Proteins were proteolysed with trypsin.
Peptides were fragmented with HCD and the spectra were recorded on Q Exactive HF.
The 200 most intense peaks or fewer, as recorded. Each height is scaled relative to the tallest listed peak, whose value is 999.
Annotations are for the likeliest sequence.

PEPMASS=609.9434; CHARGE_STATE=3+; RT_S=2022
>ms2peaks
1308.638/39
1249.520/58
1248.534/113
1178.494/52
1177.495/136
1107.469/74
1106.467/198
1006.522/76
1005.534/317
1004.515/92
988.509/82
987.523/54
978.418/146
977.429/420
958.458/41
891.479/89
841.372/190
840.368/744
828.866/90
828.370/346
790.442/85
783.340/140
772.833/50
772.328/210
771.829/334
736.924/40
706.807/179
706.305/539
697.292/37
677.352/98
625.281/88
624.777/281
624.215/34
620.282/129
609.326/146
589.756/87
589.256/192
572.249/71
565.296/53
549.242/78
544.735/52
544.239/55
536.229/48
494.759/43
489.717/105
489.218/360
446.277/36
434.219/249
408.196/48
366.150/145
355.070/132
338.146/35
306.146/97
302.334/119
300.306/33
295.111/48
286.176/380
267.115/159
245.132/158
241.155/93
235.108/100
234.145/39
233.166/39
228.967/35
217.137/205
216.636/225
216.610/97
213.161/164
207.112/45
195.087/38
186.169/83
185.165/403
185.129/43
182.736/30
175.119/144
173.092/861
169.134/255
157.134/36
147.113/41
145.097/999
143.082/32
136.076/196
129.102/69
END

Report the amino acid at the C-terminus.
That is arginine (R).

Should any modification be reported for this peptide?
Yes. Modification list: carbamidomethylation on C14.

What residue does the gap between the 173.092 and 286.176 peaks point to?
The gap comes to 113.084. The residue that fits is leucine or isoleucine (L/I), residue mass 113.084.

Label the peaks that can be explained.
- y1, 175.119
- y3, 434.219
- y4, 549.242
- y5, 620.282
- y6, 783.340
- y7, 840.368
- y8, 977.429
- y8²⁺, 489.218
- y9, 1106.467
- y10, 1177.495
- y10²⁺, 589.256
- y11, 1248.534
- y11²⁺, 624.777
- y12²⁺, 706.305
- y13²⁺, 771.829
- y14²⁺, 828.370
- b2, 173.092
- b3, 286.176
- y12-H2O²⁺, 697.292
- a2, 145.097
- internal-AA, 143.082
- internal-AL-CO, 157.134
- internal-AL, 185.129
- internal-HG, 195.087
- internal-YA-CO, 207.112
- internal-LM-CO, 217.137
- internal-YA, 235.108
- internal-LM, 245.132
- internal-MY-CO, 267.115
- internal-MY, 295.111
- internal-YAA, 306.146
- internal-AEH, 338.146
- internal-MYA, 366.150
- internal-LMY, 408.196
- immonium Y, 136.076
- y8²⁺+i, 489.717
- y10²⁺+i, 589.756
- y11²⁺+i, 625.281
- y12²⁺+i, 706.807
- y13²⁺+i, 772.328
- y13²⁺+2i, 772.833
- y14²⁺+i, 828.866
- y7+i, 841.372
- y9+i, 1107.469
- y10+i, 1178.494

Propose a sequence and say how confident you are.
TALMYAAEHGYADC(cam)VR
Estimated confidence: almost certain
Other contenders: none

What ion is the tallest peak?
m/z 145.097 represents a2, namely the first 2 residues (TA), charge 1+, minus CO.